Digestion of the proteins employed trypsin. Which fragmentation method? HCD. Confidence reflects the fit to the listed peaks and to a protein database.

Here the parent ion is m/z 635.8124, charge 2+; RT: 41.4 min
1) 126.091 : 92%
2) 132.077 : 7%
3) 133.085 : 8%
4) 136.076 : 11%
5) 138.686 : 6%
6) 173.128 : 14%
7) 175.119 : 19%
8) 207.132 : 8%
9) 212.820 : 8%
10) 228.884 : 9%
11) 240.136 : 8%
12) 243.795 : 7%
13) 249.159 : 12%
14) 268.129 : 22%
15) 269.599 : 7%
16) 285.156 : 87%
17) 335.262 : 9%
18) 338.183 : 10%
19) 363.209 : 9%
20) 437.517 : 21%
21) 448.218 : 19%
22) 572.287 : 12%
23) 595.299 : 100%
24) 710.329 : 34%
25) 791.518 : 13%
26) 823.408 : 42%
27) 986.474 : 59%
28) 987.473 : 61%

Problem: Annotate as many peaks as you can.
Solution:
- y1, 175.119
- y2, 338.183
- y4, 595.299
- y5, 710.329
- y6, 823.408
- y7, 986.474
- b2, 285.156
- b3, 448.218
- b2-NH3, 268.129
- Imm-Y, 136.076
- y7 iso1, 987.473

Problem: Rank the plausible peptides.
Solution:
- (+42.01)-NKYLDWAYR | 0.99

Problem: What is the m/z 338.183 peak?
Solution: That's y2 at m/z 338.183, in other words the last 2 residues (YR), charge 1+.

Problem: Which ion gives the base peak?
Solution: Ion: y4. m/z: 595.299. Corresponds to the last 4 residues (WAYR), charge 1+.

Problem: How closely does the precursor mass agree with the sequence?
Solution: A theoretical m/z of 635.8144 puts the error at -3.1 ppm.

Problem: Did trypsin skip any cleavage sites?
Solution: 1 (after K2).